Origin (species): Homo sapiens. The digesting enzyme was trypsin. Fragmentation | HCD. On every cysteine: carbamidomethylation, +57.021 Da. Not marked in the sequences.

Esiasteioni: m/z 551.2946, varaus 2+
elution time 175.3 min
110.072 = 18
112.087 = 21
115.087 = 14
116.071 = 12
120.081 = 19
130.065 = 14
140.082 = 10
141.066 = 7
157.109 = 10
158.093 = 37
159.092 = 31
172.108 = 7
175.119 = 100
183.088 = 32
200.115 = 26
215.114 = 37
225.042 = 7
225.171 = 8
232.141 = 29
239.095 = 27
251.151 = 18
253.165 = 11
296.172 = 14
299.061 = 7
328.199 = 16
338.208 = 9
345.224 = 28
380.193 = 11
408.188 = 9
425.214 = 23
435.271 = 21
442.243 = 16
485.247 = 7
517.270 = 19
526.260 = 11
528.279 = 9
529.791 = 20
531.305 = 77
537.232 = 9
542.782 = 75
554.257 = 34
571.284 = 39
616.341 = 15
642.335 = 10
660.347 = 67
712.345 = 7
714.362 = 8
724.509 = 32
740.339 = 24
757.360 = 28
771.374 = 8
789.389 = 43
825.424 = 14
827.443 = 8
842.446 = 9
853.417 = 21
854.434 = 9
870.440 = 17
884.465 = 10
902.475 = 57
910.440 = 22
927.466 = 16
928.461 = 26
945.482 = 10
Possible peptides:
1. [Carbamyl]-RLEEWLGR 99%
Modifications: carbamylation on the N-terminus
Molecular formula: C48H76N16O14
Error: +1.8 ppm
Intensity explained: 66%
Protein match: Methionine--tRNA ligase, cytoplasmic (MARS1, P56192)
Position in protein: 460-467
Precursor neutral mass: 1100.575 Da
Annotation: 112.09 (R-NH3 immonium), 157.11 (y1-H2O), 158.09 (y1-NH3), 159.09 (W immonium), 175.12 (y1), 200.12 (b1), 215.11 (y2-NH3), 232.14 (y2), 296.17 (b2-NH3), 328.20 (y3-NH3), 345.22 (y3), 425.21 (b3-NH3), 442.24 (b3), 531.31 (y4), 542.78 (precursor-NH3++), 554.26 (b4-NH3), 571.28 (b4), 642.34 (y5-H2O), 660.35 (y5), 740.34 (b5-NH3), 757.36 (b5), 771.37 (y6-H2O), 789.39 (y6), 853.42 (b6-NH3), 870.44 (b6), 884.47 (y7-H2O), 902.48 (y7), 910.44 (b7-NH3), 927.47 (b7)